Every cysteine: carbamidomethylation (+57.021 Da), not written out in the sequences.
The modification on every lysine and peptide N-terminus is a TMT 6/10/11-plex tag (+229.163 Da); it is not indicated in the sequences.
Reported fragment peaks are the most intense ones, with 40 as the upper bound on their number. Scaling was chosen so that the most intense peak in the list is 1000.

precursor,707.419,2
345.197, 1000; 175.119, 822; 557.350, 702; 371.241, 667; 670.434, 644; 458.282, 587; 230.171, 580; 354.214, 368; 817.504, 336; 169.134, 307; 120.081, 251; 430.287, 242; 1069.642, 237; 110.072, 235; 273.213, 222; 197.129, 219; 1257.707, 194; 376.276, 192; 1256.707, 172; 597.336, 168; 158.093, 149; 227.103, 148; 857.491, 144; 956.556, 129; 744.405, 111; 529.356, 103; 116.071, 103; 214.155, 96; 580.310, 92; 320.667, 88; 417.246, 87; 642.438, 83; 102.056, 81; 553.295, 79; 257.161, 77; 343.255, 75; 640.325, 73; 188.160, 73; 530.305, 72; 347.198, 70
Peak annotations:
345.20	b1
175.12	y1
557.35	b3
371.24	y3
670.43	b4
458.28	b2
230.17	cleaved tag
354.21	y3-NH3
817.50	b5
169.13	internal PV-CO
120.08	immonium F
430.29	a2
1069.64	y9
197.13	internal PV
597.34	y5
158.09	y1-NH3
227.10	internal PE
857.49	y7
956.56	y8
744.41	y6
529.36	a3
580.31	y5-NH3
642.44	a4
102.06	immonium E
257.16	y2-NH3
Interpretation: DIVLFPEPVR [0.99]
Monoisotopic mass: 1412.8230 Da
Backbone bonds with an ion: 7 of 9
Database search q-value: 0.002
Organism: Mus musculus
Measured neutral mass: 1412.823 Da
Peptide ends: one end was not made by the enzyme
Stretches of unproven order: P6-E7, P8-V9

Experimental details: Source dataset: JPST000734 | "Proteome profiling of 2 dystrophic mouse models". The specimen is from Mus musculus. For digestion, trypsin was used. Fragmentation: HCD; instrument: Q Exactive.